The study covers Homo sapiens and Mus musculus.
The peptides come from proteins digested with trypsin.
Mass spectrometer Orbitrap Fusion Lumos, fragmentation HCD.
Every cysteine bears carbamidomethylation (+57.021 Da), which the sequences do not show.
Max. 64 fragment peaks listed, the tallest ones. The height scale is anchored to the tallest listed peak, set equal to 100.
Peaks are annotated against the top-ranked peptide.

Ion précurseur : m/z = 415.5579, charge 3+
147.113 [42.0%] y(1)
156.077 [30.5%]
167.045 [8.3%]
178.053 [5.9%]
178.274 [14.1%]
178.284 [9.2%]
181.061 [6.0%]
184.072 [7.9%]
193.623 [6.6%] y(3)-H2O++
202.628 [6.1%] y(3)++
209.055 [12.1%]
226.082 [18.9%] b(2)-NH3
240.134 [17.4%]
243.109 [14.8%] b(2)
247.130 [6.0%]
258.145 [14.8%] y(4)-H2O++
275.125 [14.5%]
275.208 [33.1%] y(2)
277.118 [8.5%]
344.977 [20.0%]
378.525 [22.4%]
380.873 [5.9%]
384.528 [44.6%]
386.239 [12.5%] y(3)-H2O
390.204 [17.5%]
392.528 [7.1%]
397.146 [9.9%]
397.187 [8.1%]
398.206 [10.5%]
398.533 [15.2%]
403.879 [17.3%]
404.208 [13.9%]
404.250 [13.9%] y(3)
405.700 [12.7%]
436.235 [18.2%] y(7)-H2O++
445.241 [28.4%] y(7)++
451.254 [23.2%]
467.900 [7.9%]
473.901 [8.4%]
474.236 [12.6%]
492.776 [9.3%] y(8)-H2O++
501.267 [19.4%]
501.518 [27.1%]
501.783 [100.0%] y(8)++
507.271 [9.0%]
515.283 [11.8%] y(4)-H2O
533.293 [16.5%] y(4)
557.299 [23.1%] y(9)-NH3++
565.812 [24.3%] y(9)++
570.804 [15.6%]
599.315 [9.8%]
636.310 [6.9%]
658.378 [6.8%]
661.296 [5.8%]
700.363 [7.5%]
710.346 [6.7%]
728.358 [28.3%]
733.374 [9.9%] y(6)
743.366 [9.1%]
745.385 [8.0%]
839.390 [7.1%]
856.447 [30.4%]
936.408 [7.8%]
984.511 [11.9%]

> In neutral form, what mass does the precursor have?
By the relation M = (m/z − 1.00728) × 3, M is 1243.652 Da.

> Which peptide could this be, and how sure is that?
NQLRAEEEKK (confidence 99%)

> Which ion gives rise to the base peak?
The peak at m/z 501.783 is y(8)++: the last 8 residues (LRAEEEKK), charge 2+.

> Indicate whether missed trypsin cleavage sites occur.
2 missed: after R4 and K9.

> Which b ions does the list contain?
b2.

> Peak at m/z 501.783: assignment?
Peak m/z 501.783 -> y(8)++: the last 8 residues (LRAEEEKK), charge 2+.